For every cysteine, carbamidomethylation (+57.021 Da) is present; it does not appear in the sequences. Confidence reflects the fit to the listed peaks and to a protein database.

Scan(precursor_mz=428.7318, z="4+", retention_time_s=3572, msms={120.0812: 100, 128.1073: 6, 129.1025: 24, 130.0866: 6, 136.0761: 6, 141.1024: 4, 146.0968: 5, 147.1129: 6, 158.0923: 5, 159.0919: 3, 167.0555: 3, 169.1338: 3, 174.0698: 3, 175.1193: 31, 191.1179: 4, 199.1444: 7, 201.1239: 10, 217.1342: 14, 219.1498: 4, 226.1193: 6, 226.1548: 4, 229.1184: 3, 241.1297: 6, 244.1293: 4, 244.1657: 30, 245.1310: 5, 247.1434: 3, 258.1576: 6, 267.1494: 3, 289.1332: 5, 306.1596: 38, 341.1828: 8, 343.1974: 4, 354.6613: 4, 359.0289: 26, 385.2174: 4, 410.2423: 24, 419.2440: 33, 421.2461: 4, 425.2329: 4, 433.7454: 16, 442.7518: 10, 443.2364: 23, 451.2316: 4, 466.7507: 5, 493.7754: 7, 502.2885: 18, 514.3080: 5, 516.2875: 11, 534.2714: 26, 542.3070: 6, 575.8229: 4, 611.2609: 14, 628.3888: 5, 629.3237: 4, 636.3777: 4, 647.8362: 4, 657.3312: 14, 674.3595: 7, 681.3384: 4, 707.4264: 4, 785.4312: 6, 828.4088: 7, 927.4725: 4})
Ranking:
#1 TRANVDKVFFDLMR (firm)
PTMs: none
Formula: C76H122N22O21S
Precursor mass error: +6.1 ppm
Share of listed intensity explained: 57%
Cleavages seen: 11 of 13
Measured neutral mass: 1710.898 Da
Order not fixed by the main ion series: T1-R2, A3-N4
Ion assignments:
120.0812  imm(F)
158.0923  y(1)-NH3
175.1193  y(1)
201.1239  internal-DL-CO
219.1498  internal-VF-CO
229.1184  internal-DL
241.1297  b(2)-NH3
244.1293  internal-DK
245.1310  internal-LM
247.1434  internal-VF
258.1576  b(2)
289.1332  y(2)-NH3
306.1596  y(2)
343.1974  internal-VDK
419.2440  y(3)
433.7454  b(8)-H2O 2+
442.7518  b(8) 2+
443.2364  b(4)
514.3080  a(5)
516.2875  b(9) 2+
534.2714  y(4)
542.3070  b(5)
657.3312  b(6)
681.3384  y(5)
785.4312  b(7)
828.4088  y(6)
927.4725  y(7)

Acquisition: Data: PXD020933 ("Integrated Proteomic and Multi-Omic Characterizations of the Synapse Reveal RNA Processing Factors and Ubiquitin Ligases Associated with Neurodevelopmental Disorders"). The study covers Homo sapiens and Mus musculus. Conditions of this sample: strain: hiPSC-derived induced neurons; material: induced neurons; time: 3 weeks; extract: postsynaptic density fraction. The digest was prepared with trypsin. How were the spectra acquired? On Q Exactive, using HCD.